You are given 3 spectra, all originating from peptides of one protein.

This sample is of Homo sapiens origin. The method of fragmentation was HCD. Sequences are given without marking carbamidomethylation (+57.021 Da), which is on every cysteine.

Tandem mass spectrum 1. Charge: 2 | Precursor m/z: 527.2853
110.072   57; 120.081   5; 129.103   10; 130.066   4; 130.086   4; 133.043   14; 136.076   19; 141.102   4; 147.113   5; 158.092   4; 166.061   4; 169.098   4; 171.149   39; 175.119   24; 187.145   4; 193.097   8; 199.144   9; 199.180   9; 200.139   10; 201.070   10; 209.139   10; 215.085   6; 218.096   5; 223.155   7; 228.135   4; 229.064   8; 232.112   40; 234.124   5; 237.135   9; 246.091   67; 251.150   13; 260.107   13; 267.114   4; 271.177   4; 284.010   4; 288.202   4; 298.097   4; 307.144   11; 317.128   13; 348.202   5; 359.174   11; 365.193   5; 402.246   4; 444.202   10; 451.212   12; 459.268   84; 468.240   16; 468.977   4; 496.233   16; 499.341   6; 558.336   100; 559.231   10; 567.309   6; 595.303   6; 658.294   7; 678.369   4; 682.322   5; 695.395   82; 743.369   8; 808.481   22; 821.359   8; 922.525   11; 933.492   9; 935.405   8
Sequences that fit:
1) MNLHVGNLR | 99%
What each peak is: 175.119 -> y1, 288.202 -> y2, 402.246 -> y3, 459.268 -> y4, 558.336 -> y5, 695.395 -> y6, 348.202 -> y6++, 808.481 -> y7, 922.525 -> y8, 246.091 -> b2, 359.174 -> b3, 496.233 -> b4, 595.303 -> b5, 158.092 -> y1-NH3, 271.177 -> y2-NH3, 678.369 -> y6-NH3, 229.064 -> b2-NH3, 218.096 -> a2, 468.240 -> a4, 567.309 -> a5, 200.139 -> internal-NL-CO, 209.139 -> internal-HV-CO, 223.155 -> internal-LH-CO, 228.135 -> internal-NL, 237.135 -> internal-HV, 251.150 -> internal-LH, 365.193 -> internal-NLH, 110.072 -> Imm-H
Probably co-isolated: VVCVGMNYVDHCK/3 at m/z 527.57, with 147.113 -> y1, 199.144 -> b2, 307.144 -> y2, 444.202 -> y3, 559.231 -> y4, 658.294 -> y5, 821.359 -> y6, 935.405 -> y7

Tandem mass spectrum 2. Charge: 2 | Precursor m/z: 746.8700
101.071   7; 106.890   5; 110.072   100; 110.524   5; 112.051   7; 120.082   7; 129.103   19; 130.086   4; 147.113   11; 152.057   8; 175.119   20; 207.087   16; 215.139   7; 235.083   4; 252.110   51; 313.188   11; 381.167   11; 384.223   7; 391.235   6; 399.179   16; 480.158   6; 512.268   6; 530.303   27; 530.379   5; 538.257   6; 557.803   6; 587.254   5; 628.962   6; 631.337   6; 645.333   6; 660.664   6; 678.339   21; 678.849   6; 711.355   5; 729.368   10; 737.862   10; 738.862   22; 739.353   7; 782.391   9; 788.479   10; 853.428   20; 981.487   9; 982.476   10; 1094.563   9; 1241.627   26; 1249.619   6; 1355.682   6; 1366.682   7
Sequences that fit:
1) HNFLQAHN(deam)GQGLR | 99%
What each peak is: 175.119 -> y1, 530.303 -> y5, 645.333 -> y6, 782.391 -> y7, 853.428 -> y8, 981.487 -> y9, 1094.563 -> y10, 1241.627 -> y11, 1355.682 -> y12, 678.339 -> y12++, 252.110 -> b2, 399.179 -> b3, 512.268 -> b4, 711.355 -> b6, 235.083 -> b2-NH3, 381.167 -> b3-H2O, 737.862 -> precursor-H2O++, 313.188 -> internal-LQA, 101.071 -> Imm-Q, 110.072 -> Imm-H, 120.082 -> Imm-F

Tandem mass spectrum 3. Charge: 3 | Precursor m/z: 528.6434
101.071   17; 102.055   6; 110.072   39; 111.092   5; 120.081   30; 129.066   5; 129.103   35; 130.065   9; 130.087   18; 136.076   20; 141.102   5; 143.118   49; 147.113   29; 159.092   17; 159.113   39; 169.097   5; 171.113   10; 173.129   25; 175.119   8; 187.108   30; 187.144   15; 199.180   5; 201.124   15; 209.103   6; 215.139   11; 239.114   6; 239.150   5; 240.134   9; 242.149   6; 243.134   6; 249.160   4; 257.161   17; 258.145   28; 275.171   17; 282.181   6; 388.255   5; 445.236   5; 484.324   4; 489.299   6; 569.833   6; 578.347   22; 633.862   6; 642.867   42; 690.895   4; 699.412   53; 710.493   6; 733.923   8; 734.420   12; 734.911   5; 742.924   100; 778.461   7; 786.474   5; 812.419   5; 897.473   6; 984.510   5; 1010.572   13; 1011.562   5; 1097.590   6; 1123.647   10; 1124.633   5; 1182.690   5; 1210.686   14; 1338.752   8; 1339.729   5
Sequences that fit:
1) VSLEQQLRELIQK | 99%
What each peak is: 147.113 -> y1, 275.171 -> y2, 388.255 -> y3, 786.474 -> y6, 578.347 -> y9++, 642.867 -> y10++, 699.412 -> y11++, 742.924 -> y12++, 187.108 -> b2, 129.103 -> y1-H2O, 130.087 -> y1-NH3, 257.161 -> y2-H2O, 258.145 -> y2-NH3, 569.833 -> y9-NH3++, 633.862 -> y10-H2O++, 690.895 -> y11-NH3++, 733.923 -> y12-H2O++, 734.420 -> y12-NH3++, 169.097 -> b2-H2O, 282.181 -> b3-H2O, 159.113 -> a2, 173.129 -> internal-SL-CO, 201.124 -> internal-SL, 215.139 -> internal-LE-CO, 242.149 -> internal-QL, 243.134 -> internal-LE, 101.071 -> Imm-Q, 102.055 -> Imm-E

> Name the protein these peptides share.
Tyrosine-protein phosphatase non-receptor type 23 (PTPN23, Q9H3S7).